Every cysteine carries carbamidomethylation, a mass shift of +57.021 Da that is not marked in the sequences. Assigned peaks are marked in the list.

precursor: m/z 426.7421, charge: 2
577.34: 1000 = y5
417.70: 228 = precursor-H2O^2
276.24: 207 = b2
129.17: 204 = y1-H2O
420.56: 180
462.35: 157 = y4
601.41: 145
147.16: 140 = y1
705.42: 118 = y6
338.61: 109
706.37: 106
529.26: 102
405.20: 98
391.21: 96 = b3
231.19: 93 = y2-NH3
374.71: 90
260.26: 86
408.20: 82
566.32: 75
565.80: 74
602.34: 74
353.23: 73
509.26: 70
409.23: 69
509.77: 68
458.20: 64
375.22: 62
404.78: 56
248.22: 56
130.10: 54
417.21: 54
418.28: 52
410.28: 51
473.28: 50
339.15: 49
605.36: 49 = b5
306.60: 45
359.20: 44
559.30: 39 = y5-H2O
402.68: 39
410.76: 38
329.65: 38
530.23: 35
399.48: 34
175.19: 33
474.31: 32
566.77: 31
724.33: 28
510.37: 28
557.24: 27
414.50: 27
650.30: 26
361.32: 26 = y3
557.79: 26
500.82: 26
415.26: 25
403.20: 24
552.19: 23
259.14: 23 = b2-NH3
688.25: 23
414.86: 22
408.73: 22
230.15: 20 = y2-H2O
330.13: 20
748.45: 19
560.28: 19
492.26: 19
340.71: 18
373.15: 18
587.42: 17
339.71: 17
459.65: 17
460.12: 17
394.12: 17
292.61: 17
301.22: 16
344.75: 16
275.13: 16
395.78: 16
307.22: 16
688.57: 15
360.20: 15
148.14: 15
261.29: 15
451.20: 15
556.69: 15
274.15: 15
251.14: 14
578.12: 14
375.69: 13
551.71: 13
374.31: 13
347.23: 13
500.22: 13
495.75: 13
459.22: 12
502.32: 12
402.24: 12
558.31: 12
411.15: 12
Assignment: FKDTLTK (confidence 0.99)
Modifications: none | Calculated mass: 851.4753 Da | Precursor error: -6.6 ppm | Matched intensity: 42% | Bond coverage: 6 of 6 | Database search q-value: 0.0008 | Taxon: Prymnesium parvum | Precursor neutral mass: 851.470 Da | Order not fixed by the main ion series: none

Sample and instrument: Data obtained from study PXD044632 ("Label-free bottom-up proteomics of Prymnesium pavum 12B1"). Derived from Prymnesium parvum. Recorded for this sample: strain: 12B1; material: lyophilized cell pellet; extract: tryptic peptides (urea/SDS lysate). Proteolysis was carried out with trypsin. The mass spectrometer used was Orbitrap Fusion, with CID as the fragmentation method. Expect fragment mass errors of up to 0.5 m/z.